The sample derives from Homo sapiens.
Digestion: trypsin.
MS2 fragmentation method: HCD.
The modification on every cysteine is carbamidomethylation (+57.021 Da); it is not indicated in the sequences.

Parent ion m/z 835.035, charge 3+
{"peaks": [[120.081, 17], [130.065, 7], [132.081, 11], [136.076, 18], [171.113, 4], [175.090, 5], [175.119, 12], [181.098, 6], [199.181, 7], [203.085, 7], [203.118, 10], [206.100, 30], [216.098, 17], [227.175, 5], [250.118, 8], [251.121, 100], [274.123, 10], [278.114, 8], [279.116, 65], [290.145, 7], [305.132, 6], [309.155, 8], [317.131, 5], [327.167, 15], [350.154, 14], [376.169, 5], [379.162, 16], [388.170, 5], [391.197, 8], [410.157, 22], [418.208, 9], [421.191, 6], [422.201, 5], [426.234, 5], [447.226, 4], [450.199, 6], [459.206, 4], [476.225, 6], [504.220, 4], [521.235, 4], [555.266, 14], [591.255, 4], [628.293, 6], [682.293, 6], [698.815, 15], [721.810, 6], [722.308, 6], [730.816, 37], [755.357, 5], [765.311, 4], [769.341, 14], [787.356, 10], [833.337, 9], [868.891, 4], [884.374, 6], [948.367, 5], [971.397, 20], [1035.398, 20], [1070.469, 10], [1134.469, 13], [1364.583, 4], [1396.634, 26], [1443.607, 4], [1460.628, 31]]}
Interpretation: MFMAATNYLPTQVSDMM(ox)HQDR
Confidence: toss-up, 55%
Other possibilities: MFMAATNYLPTQVSDM(ox)MHQDR - toss-up, 45%
The peaks do not settle the modification site.
Protein match: WD repeat domain phosphoinositide-interacting protein 1 (WIPI1, Q5MNZ9)
Organism: Homo sapiens
Fragment ions for the leading candidate:
175.119,y1+
290.145,y2+
418.208,y3+
555.266,y4+
833.337,y6+
948.367,y7+
1035.398,y8+
1134.469,y9+
682.293,y11++
1460.628,y12+
730.816,y12++
787.356,y13++
868.891,y14++
279.116,b2+
410.157,b3+
769.341,y6-CH4SO+
884.374,y7-CH4SO+
971.397,y8-CH4SO+
1070.469,y9-CH4SO+
1396.634,y12-CH4SO+
1443.607,y12-NH3+
698.815,y12-CH4SO++
721.810,y12-H2O++
722.308,y12-NH3++
755.357,y13-CH4SO++
251.121,a2+
175.090,MA-CO internal
203.085,MA internal
216.098,TN internal
250.118,NY-CO internal
274.123,MAA internal
278.114,NY internal
309.155,PTQ-H2O internal
327.167,PTQ internal
350.154,FMA internal
379.162,TNY internal
391.197,NYL internal
421.191,FMAA internal
426.234,PTQV internal
450.199,ATNY internal
628.293,PTQVSD internal
120.081,imm F
136.076,imm Y